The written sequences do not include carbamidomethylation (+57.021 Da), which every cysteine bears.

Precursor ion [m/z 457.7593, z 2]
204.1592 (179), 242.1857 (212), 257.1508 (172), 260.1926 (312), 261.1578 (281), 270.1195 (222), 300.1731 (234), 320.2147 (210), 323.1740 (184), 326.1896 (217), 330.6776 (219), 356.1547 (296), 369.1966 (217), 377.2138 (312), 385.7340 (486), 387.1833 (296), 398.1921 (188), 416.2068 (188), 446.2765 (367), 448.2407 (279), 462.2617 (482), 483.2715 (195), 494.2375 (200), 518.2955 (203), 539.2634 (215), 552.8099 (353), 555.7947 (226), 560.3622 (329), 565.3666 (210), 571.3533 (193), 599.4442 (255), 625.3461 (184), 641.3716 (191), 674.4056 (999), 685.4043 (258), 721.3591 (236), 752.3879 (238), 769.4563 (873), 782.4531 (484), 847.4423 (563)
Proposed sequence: PSNGIWIK, 40% or GNSPLWLK, 15%
More than one sequence is compatible with the scan.
Interpreted peaks, taking the likeliest candidate:
m/z 242.1857: y2-H2O
m/z 260.1926: y2
m/z 356.1547: b4
m/z 446.2765: y3

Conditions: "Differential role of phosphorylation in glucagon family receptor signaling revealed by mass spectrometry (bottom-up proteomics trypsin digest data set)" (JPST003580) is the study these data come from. Material from Homo sapiens was analysed. The proteins underwent trypsin digestion.